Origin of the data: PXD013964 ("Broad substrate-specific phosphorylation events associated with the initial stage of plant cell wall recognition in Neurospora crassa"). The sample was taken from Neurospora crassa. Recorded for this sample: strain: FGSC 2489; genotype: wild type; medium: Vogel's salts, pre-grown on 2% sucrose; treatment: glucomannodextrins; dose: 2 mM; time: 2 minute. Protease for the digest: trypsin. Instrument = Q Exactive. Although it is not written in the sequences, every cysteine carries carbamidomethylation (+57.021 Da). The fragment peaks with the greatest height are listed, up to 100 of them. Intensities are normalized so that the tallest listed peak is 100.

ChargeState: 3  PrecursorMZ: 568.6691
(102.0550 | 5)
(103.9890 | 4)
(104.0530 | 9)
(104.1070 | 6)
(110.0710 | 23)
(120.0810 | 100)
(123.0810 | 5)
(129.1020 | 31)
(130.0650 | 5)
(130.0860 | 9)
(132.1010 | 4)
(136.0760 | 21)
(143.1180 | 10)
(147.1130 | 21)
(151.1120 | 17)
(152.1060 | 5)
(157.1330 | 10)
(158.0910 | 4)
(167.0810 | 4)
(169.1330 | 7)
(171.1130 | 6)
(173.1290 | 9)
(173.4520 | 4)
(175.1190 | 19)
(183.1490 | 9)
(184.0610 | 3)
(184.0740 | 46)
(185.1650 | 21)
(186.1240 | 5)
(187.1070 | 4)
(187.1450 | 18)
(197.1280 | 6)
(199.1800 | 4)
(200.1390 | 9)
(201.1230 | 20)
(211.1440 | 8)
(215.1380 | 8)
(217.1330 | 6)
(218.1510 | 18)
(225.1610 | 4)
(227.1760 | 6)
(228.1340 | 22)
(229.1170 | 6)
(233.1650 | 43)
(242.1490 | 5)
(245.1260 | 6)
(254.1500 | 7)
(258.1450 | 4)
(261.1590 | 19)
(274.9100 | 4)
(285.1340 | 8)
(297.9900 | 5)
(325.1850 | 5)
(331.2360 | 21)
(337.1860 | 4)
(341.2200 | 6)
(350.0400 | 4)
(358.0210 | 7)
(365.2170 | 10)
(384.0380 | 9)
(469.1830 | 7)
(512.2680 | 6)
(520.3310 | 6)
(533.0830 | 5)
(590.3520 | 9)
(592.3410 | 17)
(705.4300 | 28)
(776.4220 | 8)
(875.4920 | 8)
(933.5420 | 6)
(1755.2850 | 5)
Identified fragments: 120.08 immonium F; 129.10 y1-H2O; 130.09 y1-NH3; 147.11 y1; 187.15 a2; 197.13 b2-H2O; 200.14 y2-H2O; 201.12 y2-NH3; 215.14 b2; 218.15 y2; 254.15 b3-H2O; 258.15 internal TGV; 341.22 internal ILN; 365.22 y3; 592.34 y5; 705.43 y6; 933.54 y8
Plausible peptides:
1. LTGVVSLTDILNLFAK	90%
Modified residues: none; Monoisotopic mass: 1702.9869 Da; Precursor mass error: -0.9 ppm; Matched intensity: 38%; Bond coverage: 7 of 15; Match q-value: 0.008; Source protein: Protein SDS23 (NCU02358, Q7S4W8); Species: Neurospora crassa; Order not fixed by the main ion series: L1-T2, G3-T8, D9-I10, N12-L13